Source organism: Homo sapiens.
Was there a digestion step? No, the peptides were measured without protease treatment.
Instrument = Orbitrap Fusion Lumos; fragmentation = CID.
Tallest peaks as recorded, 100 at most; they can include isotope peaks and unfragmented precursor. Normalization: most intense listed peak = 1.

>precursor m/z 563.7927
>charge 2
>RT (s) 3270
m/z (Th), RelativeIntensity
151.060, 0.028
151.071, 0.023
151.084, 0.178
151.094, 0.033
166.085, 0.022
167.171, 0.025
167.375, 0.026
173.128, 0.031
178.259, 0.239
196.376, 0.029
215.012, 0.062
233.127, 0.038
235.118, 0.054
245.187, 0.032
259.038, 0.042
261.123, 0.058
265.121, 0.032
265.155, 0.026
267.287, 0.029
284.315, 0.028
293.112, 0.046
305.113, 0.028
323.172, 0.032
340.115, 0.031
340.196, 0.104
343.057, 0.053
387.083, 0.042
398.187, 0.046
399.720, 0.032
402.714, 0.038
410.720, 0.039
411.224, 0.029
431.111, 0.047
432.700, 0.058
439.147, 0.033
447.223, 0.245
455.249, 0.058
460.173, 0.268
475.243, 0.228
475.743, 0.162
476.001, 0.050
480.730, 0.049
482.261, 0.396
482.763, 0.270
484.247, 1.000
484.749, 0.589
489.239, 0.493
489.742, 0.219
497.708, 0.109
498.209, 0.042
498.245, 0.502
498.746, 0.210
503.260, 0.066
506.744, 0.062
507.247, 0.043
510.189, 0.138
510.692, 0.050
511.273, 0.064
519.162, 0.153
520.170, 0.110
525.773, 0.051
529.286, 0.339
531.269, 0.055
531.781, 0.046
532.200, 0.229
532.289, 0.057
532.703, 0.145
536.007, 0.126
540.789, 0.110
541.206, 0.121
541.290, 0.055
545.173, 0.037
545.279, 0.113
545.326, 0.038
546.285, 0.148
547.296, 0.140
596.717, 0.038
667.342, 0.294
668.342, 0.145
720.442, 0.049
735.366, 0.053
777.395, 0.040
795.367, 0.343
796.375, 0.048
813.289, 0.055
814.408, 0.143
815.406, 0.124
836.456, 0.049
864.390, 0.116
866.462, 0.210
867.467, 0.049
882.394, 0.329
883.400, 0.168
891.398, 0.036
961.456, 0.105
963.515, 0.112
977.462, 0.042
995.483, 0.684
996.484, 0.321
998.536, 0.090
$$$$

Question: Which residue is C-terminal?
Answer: L/I = leucine or isoleucine.

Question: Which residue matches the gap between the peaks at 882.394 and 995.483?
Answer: Subtraction gives 113.089, which matches the residue mass of leucine or isoleucine (L/I) (113.084).

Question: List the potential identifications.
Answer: YPNKYESII, 99%

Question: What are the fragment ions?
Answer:
- 233.127: a2+
- 245.187: y2+
- 261.123: b2+
- 340.196: internal PNK
- 398.187: b6++
- 432.700: b7-H2O++
- 482.261: y8++
- 482.763: y8++ 13C
- 489.239: b8-H2O++
- 489.742: b8-H2O++ 13C
- 498.245: b8++
- 498.746: b8++ 13C
- 503.260: b4+
- 795.367: b6+
- 796.375: b6+ 13C
- 864.390: b7-H2O+
- 866.462: y7+
- 867.467: y7+ 13C
- 882.394: b7+
- 883.400: b7+ 13C
- 963.515: y8+
- 995.483: b8+
- 996.484: b8+ 13C

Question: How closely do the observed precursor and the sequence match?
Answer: By calculation the m/z is 563.7926, which means an error of +0.2 ppm.